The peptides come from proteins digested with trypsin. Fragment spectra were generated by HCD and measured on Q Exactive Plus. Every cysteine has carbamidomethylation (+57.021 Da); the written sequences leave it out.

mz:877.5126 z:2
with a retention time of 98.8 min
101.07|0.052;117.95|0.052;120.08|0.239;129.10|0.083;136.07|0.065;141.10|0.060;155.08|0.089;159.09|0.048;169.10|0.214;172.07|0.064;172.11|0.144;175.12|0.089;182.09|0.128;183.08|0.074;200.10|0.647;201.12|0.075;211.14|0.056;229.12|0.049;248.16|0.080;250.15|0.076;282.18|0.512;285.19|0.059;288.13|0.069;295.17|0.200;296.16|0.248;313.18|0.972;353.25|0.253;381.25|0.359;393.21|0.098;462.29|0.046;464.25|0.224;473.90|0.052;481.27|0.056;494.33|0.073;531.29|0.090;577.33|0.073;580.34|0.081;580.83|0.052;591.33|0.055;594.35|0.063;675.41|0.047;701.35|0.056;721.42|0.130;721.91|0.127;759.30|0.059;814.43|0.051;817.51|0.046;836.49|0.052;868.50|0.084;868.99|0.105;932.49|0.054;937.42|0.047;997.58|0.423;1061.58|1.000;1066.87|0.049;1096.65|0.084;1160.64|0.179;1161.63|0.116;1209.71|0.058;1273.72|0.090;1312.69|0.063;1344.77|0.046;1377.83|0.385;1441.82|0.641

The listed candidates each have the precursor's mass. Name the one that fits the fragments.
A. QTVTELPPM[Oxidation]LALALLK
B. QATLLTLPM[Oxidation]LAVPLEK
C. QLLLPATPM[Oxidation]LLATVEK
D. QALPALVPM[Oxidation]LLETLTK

It is D, QALPALVPM[Oxidation]LLETLTK. Matched b and y ions: 0 for A, 1 for B, 0 for C and 16 for D.

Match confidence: high, 99%
Interpreted peaks:
a1 101.07
y1-H2O 129.10
int. PA-CO 141.10
int. PA 169.10
a2 172.11
b2-H2O 182.09
b2-NH3 183.08
b2 200.10
int. LP 211.14
y2 248.16
int. ALP 282.18
a3 285.19
b3-H2O 295.17
b3-NH3 296.16
b3 313.18
int. PALV 381.25
b4-NH3 393.21
y4 462.29
b5-NH3 464.25
b5 481.27
y9++ 531.29
b6-NH3 577.33
y10++ 580.83
y5 591.33
b6 594.35
b7-H2O 675.41
int. PM[Oxidation]LLET 701.35
y13++ 721.42
y7 817.51
prec-H2O++ 868.50
prec-NH3++ 868.99
y9-CH4SO 997.58
y9 1061.58
y10-CH4SO 1096.65
y10 1160.64
y11 1273.72
y12 1344.77
y13-CH4SO 1377.83
y13 1441.82